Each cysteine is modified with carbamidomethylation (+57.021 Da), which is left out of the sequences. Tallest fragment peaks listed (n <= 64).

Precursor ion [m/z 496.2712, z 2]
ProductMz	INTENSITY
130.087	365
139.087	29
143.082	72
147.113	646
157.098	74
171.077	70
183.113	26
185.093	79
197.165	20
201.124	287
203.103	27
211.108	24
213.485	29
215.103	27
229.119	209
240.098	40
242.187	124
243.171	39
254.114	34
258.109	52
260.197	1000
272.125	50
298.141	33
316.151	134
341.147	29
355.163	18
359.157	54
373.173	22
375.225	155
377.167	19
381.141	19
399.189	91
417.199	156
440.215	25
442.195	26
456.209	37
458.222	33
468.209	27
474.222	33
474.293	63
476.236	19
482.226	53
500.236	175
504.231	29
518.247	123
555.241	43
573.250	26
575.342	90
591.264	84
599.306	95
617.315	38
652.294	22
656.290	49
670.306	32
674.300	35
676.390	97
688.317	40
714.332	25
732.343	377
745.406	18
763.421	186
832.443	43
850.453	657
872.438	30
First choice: SLSTVEDLK
Match confidence: 50%
Next best: SLSTEVDLK [30%]
Assigned peaks, taking the likeliest candidate: [(147.113, "y1"), (260.197, "y2"), (375.225, "y3"), (201.124, "b2"), (617.315, "b6"), (732.343, "b7"), (130.087, "y1-NH3"), (242.187, "y2-H2O"), (243.171, "y2-NH3"), (183.113, "b2-H2O"), (599.306, "b6-H2O"), (714.332, "b7-H2O"), (211.108, "int(VE-H2O)"), (229.119, "int(VE)"), (417.199, "int(STVE)")]

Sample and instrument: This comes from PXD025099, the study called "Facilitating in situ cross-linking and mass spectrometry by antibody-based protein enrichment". The sample comes from Homo sapiens. Recorded for this sample: treatment: no cross-linker; extract: anti-CCT antibody immunoprecipitation. Peptides were generated by digestion with trypsin. MS instrument: Q Exactive HF | fragmentation: HCD.